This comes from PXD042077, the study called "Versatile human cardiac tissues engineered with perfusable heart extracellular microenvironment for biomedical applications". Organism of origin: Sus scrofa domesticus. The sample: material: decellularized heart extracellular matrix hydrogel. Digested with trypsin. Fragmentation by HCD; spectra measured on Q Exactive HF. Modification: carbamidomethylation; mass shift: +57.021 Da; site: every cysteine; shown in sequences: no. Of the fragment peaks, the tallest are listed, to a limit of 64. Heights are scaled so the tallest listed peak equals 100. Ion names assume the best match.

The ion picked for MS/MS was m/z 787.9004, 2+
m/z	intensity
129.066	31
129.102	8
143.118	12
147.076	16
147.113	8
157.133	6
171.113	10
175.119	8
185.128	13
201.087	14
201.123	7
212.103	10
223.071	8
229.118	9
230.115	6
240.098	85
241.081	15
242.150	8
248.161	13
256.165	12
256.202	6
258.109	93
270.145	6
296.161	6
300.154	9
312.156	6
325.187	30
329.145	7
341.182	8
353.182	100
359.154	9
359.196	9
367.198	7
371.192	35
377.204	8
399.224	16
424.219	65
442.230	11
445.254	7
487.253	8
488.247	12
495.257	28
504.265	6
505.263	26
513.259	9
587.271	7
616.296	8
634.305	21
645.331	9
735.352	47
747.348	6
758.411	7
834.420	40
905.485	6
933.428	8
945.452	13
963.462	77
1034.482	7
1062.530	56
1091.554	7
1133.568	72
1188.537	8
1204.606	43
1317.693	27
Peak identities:
- 353.182: b3-H2O
- 258.109: b2
- 240.098: b2-H2O
- 963.462: y8
- 1133.568: y10
- 424.219: b4-H2O
- 1062.530: y9
- 735.352: y6
- 1204.606: y11
- 834.420: y7
- 371.192: b3
- 495.257: b5-H2O
- 1317.693: y12
- 505.263: y4
- 634.305: y5
- 399.224: int AVEV
- 241.081: b2-NH3
- 945.452: y8-H2O
- 248.161: y2
- 185.128: int LA
- 256.165: int LAA
- 143.118: int AV-CO
- 442.230: b4
- 171.113: int AV
- 359.154: int TEQ
- 359.196: y3-H2O
- 229.118: int VE
- 300.154: int AVE
- 377.204: y3
- 129.102: y1-H2O
- 616.296: y5-H2O
- 242.150: int QL
- 487.253: y4-H2O
- 147.113: y1
- 201.123: int VT
- 230.115: a2
- 157.133: int LA-CO
Proposed peptide: EQLAAVEVTEQETK
Confidence in the match: 0.99
Mods: none
Precursor mass error: +1.7 ppm
Share of listed intensity explained: 80%
Bonds covered: 12 of 13
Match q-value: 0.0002